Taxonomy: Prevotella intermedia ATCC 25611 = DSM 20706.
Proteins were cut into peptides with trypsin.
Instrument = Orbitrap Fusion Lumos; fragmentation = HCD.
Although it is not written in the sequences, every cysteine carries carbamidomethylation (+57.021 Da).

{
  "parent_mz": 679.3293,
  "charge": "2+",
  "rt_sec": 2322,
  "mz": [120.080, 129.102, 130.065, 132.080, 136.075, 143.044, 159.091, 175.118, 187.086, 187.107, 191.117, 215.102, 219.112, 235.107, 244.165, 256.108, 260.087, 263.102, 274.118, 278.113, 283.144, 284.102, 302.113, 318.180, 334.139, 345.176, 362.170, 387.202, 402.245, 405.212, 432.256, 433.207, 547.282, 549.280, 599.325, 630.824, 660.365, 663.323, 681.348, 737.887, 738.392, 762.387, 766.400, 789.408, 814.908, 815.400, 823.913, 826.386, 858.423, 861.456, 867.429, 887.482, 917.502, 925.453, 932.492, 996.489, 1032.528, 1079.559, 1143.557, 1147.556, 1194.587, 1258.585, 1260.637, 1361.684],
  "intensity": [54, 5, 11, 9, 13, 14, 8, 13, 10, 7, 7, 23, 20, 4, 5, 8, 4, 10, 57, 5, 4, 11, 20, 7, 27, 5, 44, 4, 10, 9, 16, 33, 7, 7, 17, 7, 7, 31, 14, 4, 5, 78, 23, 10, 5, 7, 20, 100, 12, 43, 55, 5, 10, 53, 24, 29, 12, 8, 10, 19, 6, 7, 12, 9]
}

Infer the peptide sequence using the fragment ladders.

Converting the precursor at m/z 679.3293 (2+) to neutral mass gives 1356.644 Da.

With water plus a proton (19.018) as the starting point, the y ladder from the C-terminus reads:
y1 175.118: +156.100 = R
y(n) 402.245: +227.127 = possibly A + R, or L/I + N, or Q + V (order not shown)
y(n) 549.280: +147.035 = M(+15.99)
y(n) 663.323: +114.043 = N
y(n) 826.386: +163.063 = Y
y(n) 925.453: +99.067 = V
y(n) 996.489: +71.036 = A
y(n) 1143.557: +147.068 = F
y(n) 1258.585: +115.028 = D
The whole peptide (MH+) lies 99.07 above the last y ion, matching V

b series from the N-terminal end, starting value H+ (1.007):
b2 215.102: +214.095 = possibly D + V (order not shown)
b3 362.170: +147.068 = F
b4 433.207: +71.037 = A

The steps fix VDFAVYNM[Oxidation][227.127]R, where a mass stands for residues that they leave open.

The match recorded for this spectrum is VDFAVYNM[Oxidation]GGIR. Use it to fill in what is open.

227.127 = GGI (calculated 227.127)
Peptide mass: 1356.650 Da (calculated).

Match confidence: 0.99
Annotation: 826.386 (y7), 762.387 (y7-CH4SO), 120.080 (imm(F)), 925.453 (y8), 362.170 (b3), 861.456 (y8-CH4SO), 433.207 (b4), 663.323 (y6), 996.489 (y9), 334.139 (internal DFA), 932.492 (y9-CH4SO), 215.102 (b2), 599.325 (y6-CH4SO), 136.075 (imm(Y)), 175.118 (y1), 402.245 (y4), 1143.557 (y10), 405.212 (a4), 1079.559 (y10-CH4SO), 1258.585 (y11), 549.280 (y5), 187.107 (a2), 318.180 (internal FAV), 1194.587 (y11-CH4SO)